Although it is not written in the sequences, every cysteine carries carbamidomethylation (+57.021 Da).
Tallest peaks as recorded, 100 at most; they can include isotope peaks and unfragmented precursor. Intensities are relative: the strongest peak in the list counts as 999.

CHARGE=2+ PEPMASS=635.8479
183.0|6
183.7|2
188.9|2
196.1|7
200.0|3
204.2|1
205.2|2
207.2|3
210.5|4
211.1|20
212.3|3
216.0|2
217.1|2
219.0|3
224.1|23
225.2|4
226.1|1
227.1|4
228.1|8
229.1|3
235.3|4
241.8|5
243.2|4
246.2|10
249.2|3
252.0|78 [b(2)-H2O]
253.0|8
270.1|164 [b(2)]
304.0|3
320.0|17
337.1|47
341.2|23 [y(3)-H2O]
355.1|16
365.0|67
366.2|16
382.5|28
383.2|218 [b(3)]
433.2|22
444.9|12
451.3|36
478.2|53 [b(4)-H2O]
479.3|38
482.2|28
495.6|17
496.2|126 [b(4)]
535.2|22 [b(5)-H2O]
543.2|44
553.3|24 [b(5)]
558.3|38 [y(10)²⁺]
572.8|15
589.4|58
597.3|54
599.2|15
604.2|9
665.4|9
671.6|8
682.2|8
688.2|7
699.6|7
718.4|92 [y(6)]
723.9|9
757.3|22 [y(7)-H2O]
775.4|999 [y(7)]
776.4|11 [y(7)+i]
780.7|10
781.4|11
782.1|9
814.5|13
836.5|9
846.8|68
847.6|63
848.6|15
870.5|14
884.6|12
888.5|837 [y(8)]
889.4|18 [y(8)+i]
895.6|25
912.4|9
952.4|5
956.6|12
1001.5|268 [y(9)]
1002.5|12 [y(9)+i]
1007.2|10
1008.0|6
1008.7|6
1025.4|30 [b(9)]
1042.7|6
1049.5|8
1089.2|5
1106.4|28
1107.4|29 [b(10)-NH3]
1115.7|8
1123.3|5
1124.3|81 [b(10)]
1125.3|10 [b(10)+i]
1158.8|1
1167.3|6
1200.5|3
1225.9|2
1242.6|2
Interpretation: [Acetyl]-LNIIGEDDIVK
Probability correct: 0.50
Alternatives: none
Precursor neutral mass: 1269.681 Da

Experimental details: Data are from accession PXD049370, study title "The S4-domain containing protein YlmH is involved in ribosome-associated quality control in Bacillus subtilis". Organism(s): Bacillus subtilis subsp. subtilis str. 168. Sample details: strain: 168; material: cells; medium: LB; extract: anti-FLAG affinity pull-down, in-gel tryptic digest. Proteins were subjected to digestion with trypsin. Measured on Q Exactive Plus. MS2 resolution: low (0.5 m/z tolerance).